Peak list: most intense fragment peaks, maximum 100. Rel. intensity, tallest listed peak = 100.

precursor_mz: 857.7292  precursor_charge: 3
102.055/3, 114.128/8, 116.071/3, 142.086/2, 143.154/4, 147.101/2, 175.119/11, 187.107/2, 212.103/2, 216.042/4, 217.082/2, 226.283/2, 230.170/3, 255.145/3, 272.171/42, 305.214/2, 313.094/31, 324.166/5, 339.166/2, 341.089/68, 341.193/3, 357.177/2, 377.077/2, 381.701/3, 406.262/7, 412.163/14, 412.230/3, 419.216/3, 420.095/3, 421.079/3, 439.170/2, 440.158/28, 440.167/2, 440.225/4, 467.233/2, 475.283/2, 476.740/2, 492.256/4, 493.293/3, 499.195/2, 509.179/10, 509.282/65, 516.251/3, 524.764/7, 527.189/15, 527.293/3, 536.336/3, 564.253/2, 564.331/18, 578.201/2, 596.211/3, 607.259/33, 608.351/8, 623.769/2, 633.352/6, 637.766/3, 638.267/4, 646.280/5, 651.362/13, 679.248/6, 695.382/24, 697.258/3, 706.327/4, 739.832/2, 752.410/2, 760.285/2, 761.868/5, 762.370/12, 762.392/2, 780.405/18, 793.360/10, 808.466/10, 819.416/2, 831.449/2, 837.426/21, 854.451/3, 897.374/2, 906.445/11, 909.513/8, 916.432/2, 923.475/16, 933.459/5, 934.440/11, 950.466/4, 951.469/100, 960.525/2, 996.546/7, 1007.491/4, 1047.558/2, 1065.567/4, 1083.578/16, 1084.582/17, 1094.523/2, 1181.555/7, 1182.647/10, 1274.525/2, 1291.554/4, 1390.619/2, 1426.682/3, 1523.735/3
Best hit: (tmtpro)-TSASEGNPY(ph)VSSTLSVPAS(ph)PR
Posterior probability: 99%
Could also be: none
Monoisotopic mass: 2570.1627 Da; Precursor error: +1.2 ppm; Bonds covered: 18 of 20; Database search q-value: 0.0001; From protein: Pleckstrin homology-like domain family B member 2 (PHLDB2, Q86SQ0); Protein positions: 316-336; Precursor neutral mass: 2570.166 Da; Residues the ladder does not order: P8-Y9, P17-A18
Annotated peaks: 951.469 -> b7; 341.089 -> internal-PY(ph); 509.282 -> y5-H3PO4; 272.171 -> y2; 607.259 -> y5; 313.094 -> internal-PY(ph)-CO; 440.158 -> internal-PY(ph)V; 695.382 -> y7-H3PO4; 837.426 -> b6; 780.405 -> b5; 564.331 -> b3; 1084.582 -> y11-H3PO4 isotope; 1083.578 -> y11-H3PO4; 923.475 -> a7; 527.189 -> internal-PY(ph)VS; 651.362 -> b4; 906.445 -> y8; 175.119 -> y1; 934.440 -> b7-NH3; 1182.647 -> y12-H3PO4; 808.466 -> y8-H3PO4; 793.360 -> y7; 909.513 -> y9-H3PO4; 608.351 -> y6-H3PO4; 1181.555 -> y11; 996.546 -> y10-H3PO4; 406.262 -> b1; 633.352 -> b4-H2O; 761.868 -> y14-H3PO4^2; 933.459 -> b7-H2O; 706.327 -> y6; 1007.491 -> y9; 216.042 -> immonium Y(ph); 1291.554 -> b9; 102.055 -> immonium E; 255.145 -> y2-NH3; 536.336 -> a3; 412.230 -> y4-H3PO4; 493.293 -> b2; 341.193 -> y3-H3PO4; 1094.523 -> y10; 762.392 -> b5-H2O; 217.082 -> internal-SE; 187.107 -> internal-VS; 752.410 -> a5; 1390.619 -> b10; 475.283 -> b2-H2O; 212.103 -> internal-NP; 819.416 -> b6-H2O; 439.170 -> y3; 1274.525 -> b9-NH3; 305.214 -> cleaved tag

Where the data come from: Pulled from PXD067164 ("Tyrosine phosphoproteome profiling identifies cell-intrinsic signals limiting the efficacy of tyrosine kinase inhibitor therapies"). Derived from Homo sapiens. Conditions of this sample: material: cultured cancer cells; medium: RPMI-1640 with 10% FBS; extract: phosphotyrosine peptide immunoprecipitation then Fe-NTA enrichment. The digest was prepared with trypsin. MS/MS on Orbitrap Exploris 480, fragmentation by HCD.